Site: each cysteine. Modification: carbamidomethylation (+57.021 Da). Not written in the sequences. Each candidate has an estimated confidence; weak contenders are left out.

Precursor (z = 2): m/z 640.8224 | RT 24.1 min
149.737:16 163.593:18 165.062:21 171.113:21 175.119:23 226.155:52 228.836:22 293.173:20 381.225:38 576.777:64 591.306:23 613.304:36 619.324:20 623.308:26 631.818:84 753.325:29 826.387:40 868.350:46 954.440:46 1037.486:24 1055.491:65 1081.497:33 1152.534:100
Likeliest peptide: KPTQTNIYCR
Assignment confidence: 0.99
Lower-ranked matches: none close
Chemical formula: C54H89N17O17S
Theoretical neutral mass: 1279.6343 Da
Precursor error: -3.2 ppm
Explained intensity: 57%
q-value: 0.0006
Residues the ladder does not order: T5-C9
Peaks accounted for: 175.119 = y1; 826.387 = y6; 954.440 = y7; 1055.491 = y8; 1152.534 = y9; 576.777 = y9^2+; 226.155 = b2; 1037.486 = y8-H2O; 631.818 = p-H2O^2+

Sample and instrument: Sample: Cricetulus griseus. The proteins had been digested by trypsin. Spectra were acquired by HCD fragmentation; the instrument was Orbitrap Eclipse.